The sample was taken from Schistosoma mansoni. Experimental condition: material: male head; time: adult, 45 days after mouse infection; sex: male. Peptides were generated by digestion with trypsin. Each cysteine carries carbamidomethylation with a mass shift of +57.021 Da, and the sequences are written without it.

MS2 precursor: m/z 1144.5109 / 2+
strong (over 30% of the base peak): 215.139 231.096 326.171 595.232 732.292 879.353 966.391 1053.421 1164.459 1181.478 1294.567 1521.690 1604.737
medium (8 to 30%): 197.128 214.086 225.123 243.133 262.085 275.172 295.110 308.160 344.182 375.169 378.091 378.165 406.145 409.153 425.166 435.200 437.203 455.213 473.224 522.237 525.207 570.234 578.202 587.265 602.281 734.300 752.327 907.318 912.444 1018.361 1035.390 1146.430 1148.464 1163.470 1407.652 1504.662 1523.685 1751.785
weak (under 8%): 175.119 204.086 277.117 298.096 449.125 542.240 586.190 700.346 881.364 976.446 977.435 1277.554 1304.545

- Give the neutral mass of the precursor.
  2287.007 Da, obtained as 2 × (m/z − 1.00728).

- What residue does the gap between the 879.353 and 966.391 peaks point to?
  Spacing 87.038 -> serine (S), residue mass 87.032.

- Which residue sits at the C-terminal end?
  Lysine (K)

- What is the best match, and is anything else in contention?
  EITEFM(ox)NLIQSSFHCCGAK
Certainty: 99%
Alternatives: nothing close

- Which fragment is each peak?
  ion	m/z
y11	1294.567
y10-NH3	1164.459
y9	1053.421
y5	595.232
y6	732.292
y10	1181.478
a2	215.139
y8	966.391
y14-CH4SO	1604.737
b3-H2O	326.171
y13	1521.690
TE internal	231.096
y7	879.353
y4	435.200
b4-H2O	455.213
y12	1407.652
FM(ox)N internal	409.153
b2	243.133
FM(ox) internal	295.110
TEF internal	378.165
b4	473.224
M(ox)NL internal	375.169
y3	275.172
M(ox)N internal	262.085
b2-H2O	225.123
y10-H2O	1163.470
b5-H2O	602.281
y13-NH3	1504.662
b3	344.182
CCG internal	378.091
y15-CH4SO	1751.785
FM(ox)NL internal	522.237
y5-NH3	578.202
b7	881.364
HC internal	298.096
CCGA internal	449.125
EF internal	277.117
b8-NH3	977.435
b8-H2O	976.446

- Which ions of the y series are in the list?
  y3, y4, y5, y6, y7, y8, y9, y10, y11, y12 and y13.

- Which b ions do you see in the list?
  b2, b3, b4 and b7.